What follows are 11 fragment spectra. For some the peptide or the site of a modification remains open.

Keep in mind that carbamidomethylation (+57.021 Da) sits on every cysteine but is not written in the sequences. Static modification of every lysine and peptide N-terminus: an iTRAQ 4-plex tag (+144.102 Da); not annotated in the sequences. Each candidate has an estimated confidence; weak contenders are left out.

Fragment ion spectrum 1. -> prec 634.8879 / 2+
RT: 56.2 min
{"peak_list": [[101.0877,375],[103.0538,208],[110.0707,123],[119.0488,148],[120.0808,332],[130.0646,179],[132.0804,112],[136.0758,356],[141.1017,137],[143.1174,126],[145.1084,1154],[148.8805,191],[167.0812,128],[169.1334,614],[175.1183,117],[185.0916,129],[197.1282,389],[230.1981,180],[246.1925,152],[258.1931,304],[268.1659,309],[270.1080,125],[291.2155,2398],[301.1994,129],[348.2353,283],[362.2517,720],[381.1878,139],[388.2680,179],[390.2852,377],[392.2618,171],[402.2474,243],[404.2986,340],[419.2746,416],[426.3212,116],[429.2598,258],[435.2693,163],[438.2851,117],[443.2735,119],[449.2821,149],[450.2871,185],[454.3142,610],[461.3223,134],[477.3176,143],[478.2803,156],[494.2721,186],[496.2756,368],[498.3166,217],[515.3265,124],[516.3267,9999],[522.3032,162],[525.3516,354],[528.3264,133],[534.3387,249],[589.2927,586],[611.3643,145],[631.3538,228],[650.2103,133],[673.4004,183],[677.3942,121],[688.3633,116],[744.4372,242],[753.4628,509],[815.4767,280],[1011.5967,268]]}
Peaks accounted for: 291.22 y1, 362.25 y2, 419.27 y3, 516.33 y4, 631.35 y5, 744.44 y6, 815.48 y7, 1011.60 y9, 258.19 b1, 454.31 b3, 525.35 b4, 753.46 b6, 402.25 y3-NH3, 498.32 y4-H2O, 230.20 a1, 426.32 a3, 169.13 PV-CO internal, 197.13 PV internal, 268.17 PVA internal, 270.11 DPG internal, 496.28 PVALD internal, 145.11 tag ion
Proposed peptides:
  LPVALDPGAK (fairly confident, 90%)
Molecular formula: C53[13C]6H101N13[15N]2O15
Bonds covered: 8 of 9

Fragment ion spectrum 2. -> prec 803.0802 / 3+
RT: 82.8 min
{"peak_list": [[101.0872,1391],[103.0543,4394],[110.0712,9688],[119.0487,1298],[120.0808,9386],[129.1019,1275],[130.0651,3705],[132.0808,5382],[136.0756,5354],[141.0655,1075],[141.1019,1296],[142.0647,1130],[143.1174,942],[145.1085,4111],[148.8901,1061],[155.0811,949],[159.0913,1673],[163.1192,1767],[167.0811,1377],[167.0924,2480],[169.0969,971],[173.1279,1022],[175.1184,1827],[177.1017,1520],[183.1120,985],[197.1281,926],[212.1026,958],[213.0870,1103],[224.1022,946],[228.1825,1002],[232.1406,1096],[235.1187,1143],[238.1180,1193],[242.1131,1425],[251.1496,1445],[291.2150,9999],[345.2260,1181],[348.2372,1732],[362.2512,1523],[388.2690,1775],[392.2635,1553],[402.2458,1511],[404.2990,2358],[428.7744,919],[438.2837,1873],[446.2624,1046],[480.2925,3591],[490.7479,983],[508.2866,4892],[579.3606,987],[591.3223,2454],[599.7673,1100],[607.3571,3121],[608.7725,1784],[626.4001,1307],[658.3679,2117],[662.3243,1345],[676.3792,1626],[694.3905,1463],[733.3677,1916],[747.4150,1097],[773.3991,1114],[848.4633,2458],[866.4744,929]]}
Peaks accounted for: 175.12 y1, 733.37 y6, 608.77 y11^2+, 232.14 b1, 345.23 b2, 508.29 b3, 607.36 b4, 694.39 b5, 866.47 b7, 599.77 y11-H2O^2+, 676.38 b5-H2O, 747.42 b6-H2O, 848.46 b7-H2O, 480.29 a3, 579.36 a4, 110.07 immonium H, 136.08 immonium Y, 145.11 tag ion
Proposed peptides:
  SLYVSATVILHSGSDMVQAER (fairly confident, 90%)
Molecular formula: C101[13C]3H171N28[15N]O34S
Bonds covered: 9 of 20

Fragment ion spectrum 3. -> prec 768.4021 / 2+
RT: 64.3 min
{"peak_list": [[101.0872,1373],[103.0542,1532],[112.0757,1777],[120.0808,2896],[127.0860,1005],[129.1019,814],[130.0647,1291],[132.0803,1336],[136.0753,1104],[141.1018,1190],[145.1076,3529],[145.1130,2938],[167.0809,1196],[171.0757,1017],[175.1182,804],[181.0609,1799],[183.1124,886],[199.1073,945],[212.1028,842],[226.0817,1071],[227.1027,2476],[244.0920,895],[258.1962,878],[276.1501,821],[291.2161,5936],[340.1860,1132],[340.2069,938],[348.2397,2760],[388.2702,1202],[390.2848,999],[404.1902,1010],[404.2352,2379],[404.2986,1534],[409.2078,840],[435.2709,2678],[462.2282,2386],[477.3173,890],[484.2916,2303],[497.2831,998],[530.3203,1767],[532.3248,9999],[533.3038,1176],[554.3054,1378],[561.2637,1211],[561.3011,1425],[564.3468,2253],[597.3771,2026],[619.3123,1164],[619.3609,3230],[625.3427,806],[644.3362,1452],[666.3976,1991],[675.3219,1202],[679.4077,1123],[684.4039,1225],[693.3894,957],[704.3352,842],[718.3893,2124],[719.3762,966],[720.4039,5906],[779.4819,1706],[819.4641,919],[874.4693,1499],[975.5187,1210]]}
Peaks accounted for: 175.12 y1, 619.31 y6, 718.39 y7, 874.47 y9, 975.52 y10, 276.15 b1, 462.23 b2, 561.30 b3, 719.38 b5, 644.34 b4-H2O, 533.30 a3, 145.11 tag ion
Proposed peptides:
  MWVTGVVTQGASR (fairly confident, 90%)
Molecular formula: C64[13C]3H110N19[15N]O19S
Bonds covered: 8 of 12

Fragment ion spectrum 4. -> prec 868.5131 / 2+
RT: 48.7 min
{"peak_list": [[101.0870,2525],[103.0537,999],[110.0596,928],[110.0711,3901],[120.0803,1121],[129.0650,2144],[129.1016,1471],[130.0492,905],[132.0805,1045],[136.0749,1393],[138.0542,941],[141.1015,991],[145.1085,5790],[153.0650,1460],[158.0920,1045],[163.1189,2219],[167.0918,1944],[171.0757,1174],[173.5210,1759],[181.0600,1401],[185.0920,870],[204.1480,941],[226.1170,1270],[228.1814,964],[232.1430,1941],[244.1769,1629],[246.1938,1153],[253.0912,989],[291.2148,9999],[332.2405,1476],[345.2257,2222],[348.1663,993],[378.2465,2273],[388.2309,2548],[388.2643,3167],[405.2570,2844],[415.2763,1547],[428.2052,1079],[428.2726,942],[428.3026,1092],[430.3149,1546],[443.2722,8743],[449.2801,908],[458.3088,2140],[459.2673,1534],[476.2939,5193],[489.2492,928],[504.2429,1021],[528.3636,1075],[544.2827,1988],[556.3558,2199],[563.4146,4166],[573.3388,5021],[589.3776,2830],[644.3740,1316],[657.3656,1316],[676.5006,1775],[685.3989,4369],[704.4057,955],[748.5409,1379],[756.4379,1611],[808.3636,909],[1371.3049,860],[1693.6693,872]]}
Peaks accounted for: 291.21 y1, 563.41 y2, 676.50 y3, 232.14 b1, 345.23 b2, 458.31 b3, 573.34 b4, 644.37 b5, 204.15 a1, 430.31 a3, 145.11 tag ion
Proposed peptides:
  SLLDASEEAIKK (confident, 99%)
Molecular formula: C68[13C]9H134N17[15N]3O24
Bonds covered: 8 of 11

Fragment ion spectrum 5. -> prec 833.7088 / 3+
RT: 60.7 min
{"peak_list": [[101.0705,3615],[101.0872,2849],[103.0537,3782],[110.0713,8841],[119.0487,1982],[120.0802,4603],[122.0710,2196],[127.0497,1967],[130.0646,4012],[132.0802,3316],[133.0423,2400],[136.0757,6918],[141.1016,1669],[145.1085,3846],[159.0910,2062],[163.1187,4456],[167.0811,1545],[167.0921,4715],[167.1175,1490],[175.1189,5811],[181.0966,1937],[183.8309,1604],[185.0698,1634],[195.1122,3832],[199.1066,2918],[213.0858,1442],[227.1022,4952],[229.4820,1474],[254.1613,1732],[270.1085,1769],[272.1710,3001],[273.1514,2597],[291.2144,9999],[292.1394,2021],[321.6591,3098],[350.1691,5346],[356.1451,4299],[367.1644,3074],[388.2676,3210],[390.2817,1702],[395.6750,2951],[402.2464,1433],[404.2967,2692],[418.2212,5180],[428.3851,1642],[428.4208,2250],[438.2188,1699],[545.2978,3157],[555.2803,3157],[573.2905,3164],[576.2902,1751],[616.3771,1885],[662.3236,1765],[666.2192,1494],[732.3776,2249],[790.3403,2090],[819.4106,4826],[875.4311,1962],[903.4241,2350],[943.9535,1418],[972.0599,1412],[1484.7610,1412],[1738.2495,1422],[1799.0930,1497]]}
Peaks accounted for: 175.12 y1, 576.29 y4, 732.38 y6, 819.41 y7, 573.29 b4, 367.16 b5^2+, 790.34 b6, 395.68 b6^2+, 903.42 b7, 418.22 b3-H2O, 555.28 b4-H2O, 545.30 a4, 875.43 a7, 356.15 PEE internal, 110.07 immonium H, 120.08 immonium F, 133.04 immonium C(cam), 136.08 immonium Y, 159.09 immonium W, 145.11 tag ion
Proposed peptides:
  FGSHCGIPEEYCVSGVNTWR (fairly confident, 90%)
Molecular formula: C106[13C]3H159N30[15N]O33S2
Bonds covered: 8 of 19

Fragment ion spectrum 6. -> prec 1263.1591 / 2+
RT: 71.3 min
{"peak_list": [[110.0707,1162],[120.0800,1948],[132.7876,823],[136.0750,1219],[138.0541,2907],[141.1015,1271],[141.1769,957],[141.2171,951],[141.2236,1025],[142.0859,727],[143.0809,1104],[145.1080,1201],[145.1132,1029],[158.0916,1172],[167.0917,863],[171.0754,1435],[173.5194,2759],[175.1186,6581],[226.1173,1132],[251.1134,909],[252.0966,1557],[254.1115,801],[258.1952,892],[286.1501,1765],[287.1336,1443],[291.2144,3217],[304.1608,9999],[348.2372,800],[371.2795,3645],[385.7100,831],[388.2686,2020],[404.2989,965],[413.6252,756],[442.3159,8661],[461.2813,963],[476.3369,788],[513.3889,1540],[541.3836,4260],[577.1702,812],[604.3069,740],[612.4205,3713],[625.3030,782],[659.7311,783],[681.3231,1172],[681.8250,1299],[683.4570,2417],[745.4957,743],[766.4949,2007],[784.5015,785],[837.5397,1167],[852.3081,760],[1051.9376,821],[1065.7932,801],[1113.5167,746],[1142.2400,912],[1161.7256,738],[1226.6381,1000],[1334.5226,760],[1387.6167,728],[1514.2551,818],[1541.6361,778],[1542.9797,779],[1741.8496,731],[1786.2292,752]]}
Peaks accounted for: 175.12 y1, 304.16 y2, 681.32 y11^2+, 258.20 b1, 371.28 b2, 442.32 b3, 541.38 b4, 612.42 b5, 683.46 b6, 784.50 b7, 158.09 y1-NH3, 286.15 y2-H2O, 287.13 y2-NH3, 766.49 b7-H2O, 837.54 b8-H2O, 513.39 a4, 143.08 AA internal, 120.08 immonium F, 145.11 tag ion, 681.83 y11^2+ iso1
Proposed peptides:
  LLAVAATAPPDAPNREEVFDER (fairly confident, 90%)
Molecular formula: C108[13C]3H177N30[15N]O36
Bonds covered: 10 of 21

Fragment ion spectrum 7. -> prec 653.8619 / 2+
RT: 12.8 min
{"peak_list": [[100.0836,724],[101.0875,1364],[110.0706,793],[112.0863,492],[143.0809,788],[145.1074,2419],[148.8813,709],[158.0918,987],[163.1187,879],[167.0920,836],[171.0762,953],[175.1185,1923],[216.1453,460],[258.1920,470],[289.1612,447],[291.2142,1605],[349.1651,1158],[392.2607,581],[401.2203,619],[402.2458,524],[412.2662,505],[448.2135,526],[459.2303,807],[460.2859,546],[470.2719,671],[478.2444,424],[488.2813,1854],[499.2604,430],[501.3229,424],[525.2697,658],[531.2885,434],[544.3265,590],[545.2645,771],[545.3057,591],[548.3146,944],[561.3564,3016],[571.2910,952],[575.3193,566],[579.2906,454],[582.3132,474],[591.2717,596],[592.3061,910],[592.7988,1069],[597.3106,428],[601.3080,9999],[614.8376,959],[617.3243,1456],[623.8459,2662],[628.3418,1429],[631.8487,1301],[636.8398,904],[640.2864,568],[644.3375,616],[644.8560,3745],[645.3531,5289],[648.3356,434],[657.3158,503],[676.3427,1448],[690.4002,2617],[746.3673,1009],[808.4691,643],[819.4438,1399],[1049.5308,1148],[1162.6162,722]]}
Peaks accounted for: 175.12 y1, 289.16 y2, 561.36 y3, 690.40 y4, 819.44 y5, 1049.53 y7, 525.27 y7^2+, 258.19 b1, 488.28 b3, 617.32 b4, 746.37 b5, 158.09 y1-NH3, 544.33 y3-NH3, 401.22 y5-H2O^2+, 470.27 b3-H2O, 460.29 a3, 644.86 p-H2O^2+, 645.35 p-NH3^2+, 531.29 EEK internal, 112.09 immonium R-NH3, 145.11 tag ion
Proposed peptides:
  LTEEEKNR (confident, 99%)
Molecular formula: C49[13C]6H95N15[15N]2O19
Bonds covered: 6 of 7

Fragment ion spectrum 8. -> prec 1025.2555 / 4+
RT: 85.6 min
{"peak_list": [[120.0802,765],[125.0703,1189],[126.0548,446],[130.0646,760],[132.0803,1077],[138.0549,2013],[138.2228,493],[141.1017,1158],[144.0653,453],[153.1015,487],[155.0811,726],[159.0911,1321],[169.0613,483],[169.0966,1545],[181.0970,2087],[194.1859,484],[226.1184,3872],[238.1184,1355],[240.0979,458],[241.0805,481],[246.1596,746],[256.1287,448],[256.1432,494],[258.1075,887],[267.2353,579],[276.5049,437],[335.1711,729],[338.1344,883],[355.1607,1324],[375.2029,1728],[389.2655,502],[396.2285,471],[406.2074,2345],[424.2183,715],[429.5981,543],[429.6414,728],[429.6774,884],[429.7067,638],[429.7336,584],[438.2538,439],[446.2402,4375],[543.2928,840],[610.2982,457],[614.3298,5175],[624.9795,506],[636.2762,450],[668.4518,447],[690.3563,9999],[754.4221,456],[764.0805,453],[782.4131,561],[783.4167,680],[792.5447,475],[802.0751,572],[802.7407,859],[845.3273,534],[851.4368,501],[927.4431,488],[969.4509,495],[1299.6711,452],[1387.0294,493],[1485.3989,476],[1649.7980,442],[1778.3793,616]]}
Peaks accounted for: 690.36 y6, 802.08 y23^3+, 1778.38 y34^2+, 246.16 b1, 375.20 b2, 446.24 b3, 543.29 b4, 614.33 b5, 782.41 b7, 1649.80 y31-H2O^2+, 851.44 b8-H2O, 754.42 a7, 141.10 AP-CO internal, 155.08 PG internal, 169.10 AP internal, 226.12 PQ internal, 238.12 PAS-H2O internal, 256.13 PAS internal, 355.16 PQE internal, 424.22 PAPAS internal, 120.08 immonium F, 159.09 immonium W
Proposed peptides:
  TEAPAPASSTPQEPWPGPTAPSPTSRPPWAVDPAFAER (tentative, 60%)
  something else (tentative, 40%)

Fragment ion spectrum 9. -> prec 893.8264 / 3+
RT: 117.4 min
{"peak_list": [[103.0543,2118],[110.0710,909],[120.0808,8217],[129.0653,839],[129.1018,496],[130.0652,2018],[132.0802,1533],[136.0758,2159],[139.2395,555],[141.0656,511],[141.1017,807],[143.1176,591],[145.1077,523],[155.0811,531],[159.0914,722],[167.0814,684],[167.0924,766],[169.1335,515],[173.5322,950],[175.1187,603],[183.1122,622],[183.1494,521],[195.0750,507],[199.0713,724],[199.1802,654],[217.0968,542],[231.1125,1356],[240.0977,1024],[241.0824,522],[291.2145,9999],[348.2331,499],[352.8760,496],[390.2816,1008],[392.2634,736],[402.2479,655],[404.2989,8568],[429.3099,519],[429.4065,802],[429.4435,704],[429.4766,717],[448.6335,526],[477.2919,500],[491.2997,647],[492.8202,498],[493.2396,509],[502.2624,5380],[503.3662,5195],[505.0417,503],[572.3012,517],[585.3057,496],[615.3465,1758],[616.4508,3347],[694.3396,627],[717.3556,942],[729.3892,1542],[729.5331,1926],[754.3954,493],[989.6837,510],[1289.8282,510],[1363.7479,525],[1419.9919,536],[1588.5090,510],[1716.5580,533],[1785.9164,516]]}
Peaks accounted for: 291.21 y1, 404.30 y2, 503.37 y3, 616.45 y4, 729.53 y5, 989.68 y7, 502.26 b3, 615.35 b4, 729.39 b5, 129.07 GA internal, 120.08 immonium F, 145.11 tag ion
Proposed peptides:
  ELDINTDGAVNFQEFLILVIK (fairly confident, 90%)
Molecular formula: C118[13C]6H199N27[15N]2O36
Bonds covered: 9 of 20

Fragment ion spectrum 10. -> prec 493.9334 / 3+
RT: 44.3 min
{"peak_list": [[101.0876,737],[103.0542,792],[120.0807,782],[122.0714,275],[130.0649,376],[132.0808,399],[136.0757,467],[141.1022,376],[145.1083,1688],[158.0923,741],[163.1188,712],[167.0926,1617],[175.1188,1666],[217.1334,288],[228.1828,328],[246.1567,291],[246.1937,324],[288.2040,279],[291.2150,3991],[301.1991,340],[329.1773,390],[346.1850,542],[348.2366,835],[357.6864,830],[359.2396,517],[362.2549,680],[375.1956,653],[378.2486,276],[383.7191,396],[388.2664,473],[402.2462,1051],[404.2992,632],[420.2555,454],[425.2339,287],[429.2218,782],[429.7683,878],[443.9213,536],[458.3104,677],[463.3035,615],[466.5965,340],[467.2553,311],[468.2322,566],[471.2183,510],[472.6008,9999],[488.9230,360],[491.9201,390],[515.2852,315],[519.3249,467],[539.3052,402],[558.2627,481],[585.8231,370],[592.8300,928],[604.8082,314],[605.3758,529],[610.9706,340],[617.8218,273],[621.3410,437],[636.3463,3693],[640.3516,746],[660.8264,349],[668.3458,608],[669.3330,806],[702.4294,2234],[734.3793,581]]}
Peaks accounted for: 175.12 y1, 246.16 y2, 359.24 y3, 458.31 y4, 605.38 y5, 702.43 y6, 429.77 y7^2+, 346.19 b3, 617.82 b10^2+, 158.09 y1-NH3, 429.22 b4-CH4SO, 558.26 b5-CH4SO, 472.60 p-CH4SO^3+, 120.08 immonium F, 145.11 tag ion
Proposed peptides:
  SGGM(+15.99)ERPFVLAR (confident, 99%)
Molecular formula: C61[13C]3H106N19[15N]O18S
Bonds covered: 8 of 11

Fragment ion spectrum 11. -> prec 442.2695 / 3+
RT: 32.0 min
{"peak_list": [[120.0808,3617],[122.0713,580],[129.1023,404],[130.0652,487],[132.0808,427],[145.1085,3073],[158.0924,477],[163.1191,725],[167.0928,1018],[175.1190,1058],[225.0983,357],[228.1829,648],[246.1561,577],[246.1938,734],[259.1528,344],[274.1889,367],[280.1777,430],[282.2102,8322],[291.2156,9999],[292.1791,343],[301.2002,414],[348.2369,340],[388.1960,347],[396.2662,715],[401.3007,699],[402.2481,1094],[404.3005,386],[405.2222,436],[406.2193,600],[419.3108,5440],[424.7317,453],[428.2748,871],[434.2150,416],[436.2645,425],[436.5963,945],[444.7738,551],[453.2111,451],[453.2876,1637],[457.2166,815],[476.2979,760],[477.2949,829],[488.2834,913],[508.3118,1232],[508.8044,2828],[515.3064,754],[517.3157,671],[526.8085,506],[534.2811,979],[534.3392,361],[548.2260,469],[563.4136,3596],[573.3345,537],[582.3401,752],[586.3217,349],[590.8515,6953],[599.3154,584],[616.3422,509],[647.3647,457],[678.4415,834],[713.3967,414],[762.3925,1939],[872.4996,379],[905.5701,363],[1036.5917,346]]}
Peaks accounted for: 291.22 y1, 563.41 y2, 282.21 y2^2+, 678.44 y3, 396.27 y4^2+, 905.57 y5, 453.29 y5^2+, 517.32 y6^2+, 292.18 b1, 534.28 b3, 647.36 b4, 762.39 b5, 274.19 y1-NH3, 444.77 y5-NH3^2+, 508.31 y6-H2O^2+, 508.80 y6-NH3^2+, 436.26 p-H2O^3+, 436.60 p-NH3^3+, 120.08 immonium F, 145.11 tag ion
Proposed peptides:
  FQNLDKK (confident, 99%)
Molecular formula: C52[13C]9H101N14[15N]3O15
Bonds covered: 6 of 6

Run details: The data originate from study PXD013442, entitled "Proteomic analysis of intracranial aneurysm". Species: Homo sapiens. The study examines the proteomic basis of intracranial aneurysm formation, rupture and subsequent cerebral vasospasm. Pooled brain vessel tissue and serum from three patient subgroups with intracranial aneurysm and a control group without cerebrovascular disorder were compared by iTRAQ labelling, with each run holding all four groups. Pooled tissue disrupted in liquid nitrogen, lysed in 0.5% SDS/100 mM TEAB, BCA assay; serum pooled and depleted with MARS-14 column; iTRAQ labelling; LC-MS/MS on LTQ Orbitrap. The sample: material: brain vessel tissue; groups in itraq mix: control and three intracranial aneurysm subgroups (pooled). Cleavage enzyme: trypsin. For these measurements the instrument was LTQ Orbitrap and fragmentation was done by HCD.